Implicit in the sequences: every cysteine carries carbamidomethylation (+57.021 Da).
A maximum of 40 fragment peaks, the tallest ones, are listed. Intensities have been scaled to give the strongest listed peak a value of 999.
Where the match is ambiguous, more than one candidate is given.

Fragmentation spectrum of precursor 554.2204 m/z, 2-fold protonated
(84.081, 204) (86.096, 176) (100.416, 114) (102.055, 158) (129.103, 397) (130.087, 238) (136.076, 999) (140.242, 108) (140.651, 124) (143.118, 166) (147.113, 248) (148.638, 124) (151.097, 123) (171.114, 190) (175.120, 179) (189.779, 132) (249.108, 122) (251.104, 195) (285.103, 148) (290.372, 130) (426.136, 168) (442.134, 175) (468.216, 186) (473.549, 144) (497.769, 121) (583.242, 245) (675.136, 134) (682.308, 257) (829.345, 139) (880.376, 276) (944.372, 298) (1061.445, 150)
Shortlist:
1. YDM(+15.99)VDGTM(+31.99)K, 0.85
Calculated monoisotopic mass: 1106.4260 Da | Bonds covered: 6 of 8 | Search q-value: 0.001 | Stretches of unproven order: G6-M8
Ions assigned:
| m/z | ion |
|---|---|
| 84.081 | imm K-NH3 |
| 129.103 | y1-H2O |
| 130.087 | y1-NH3 |
| 136.076 | imm Y |
| 147.113 | y1 |
| 251.104 | a2 |
| 426.136 | b3 |
| 468.216 | y4 |
| 583.242 | y5 |
| 682.308 | y6 |
| 829.345 | y7 |
| 880.376 | y8-CH4SO |
| 944.372 | y8 |

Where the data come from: Derived from Prevotella intermedia ATCC 25611 = DSM 20706. Sample conditions: strain: ATCC 25611; medium: brain-heart infusion and tryptic soy broth with hemin, vitamin K and cysteine; time: 24 h growth. Protease: trypsin. Instrument used: Orbitrap Fusion Lumos.